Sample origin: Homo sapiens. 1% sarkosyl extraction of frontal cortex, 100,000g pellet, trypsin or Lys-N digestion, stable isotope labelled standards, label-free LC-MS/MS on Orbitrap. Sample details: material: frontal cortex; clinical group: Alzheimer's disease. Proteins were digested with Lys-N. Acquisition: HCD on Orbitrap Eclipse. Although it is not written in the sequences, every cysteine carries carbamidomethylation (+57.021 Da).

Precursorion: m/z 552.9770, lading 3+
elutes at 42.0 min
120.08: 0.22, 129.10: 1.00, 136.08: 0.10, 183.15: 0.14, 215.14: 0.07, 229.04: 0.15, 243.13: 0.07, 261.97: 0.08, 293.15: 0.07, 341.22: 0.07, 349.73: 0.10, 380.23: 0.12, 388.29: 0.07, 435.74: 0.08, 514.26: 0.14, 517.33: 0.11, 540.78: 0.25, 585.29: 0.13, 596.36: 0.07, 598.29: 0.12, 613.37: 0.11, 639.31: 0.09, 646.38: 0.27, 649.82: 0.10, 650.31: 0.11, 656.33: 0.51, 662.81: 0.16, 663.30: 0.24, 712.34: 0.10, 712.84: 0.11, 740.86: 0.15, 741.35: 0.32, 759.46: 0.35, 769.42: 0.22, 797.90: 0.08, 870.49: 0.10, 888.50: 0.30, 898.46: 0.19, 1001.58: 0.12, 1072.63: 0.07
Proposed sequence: KQQEAALELEELKK 99%
Precursor error: -0.1 ppm; Backbone bonds with an ion: 8 of 13; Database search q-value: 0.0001; Source protein: Caldesmon (CALD1, Q05682); Protein's organism: Homo sapiens; Measured neutral mass: 1655.909 Da; Stretches of unproven order: K1-E4, L12-K14
Annotated peaks: b2-H2O++ = 120.08, y1-H2O = 129.10, LE-CO internal = 215.14, LE internal = 243.13, b5++ = 293.15, y6++ = 380.23, y3 = 388.29, y7-H2O++ = 435.74, b4 = 514.26, y4 = 517.33, b5 = 585.29, b6-NH3 = 639.31, y5 = 646.38, b6 = 656.33, y6 = 759.46, b7 = 769.42, y7-H2O = 870.49, y7 = 888.50, b8 = 898.46, y8 = 1001.58, y9 = 1072.63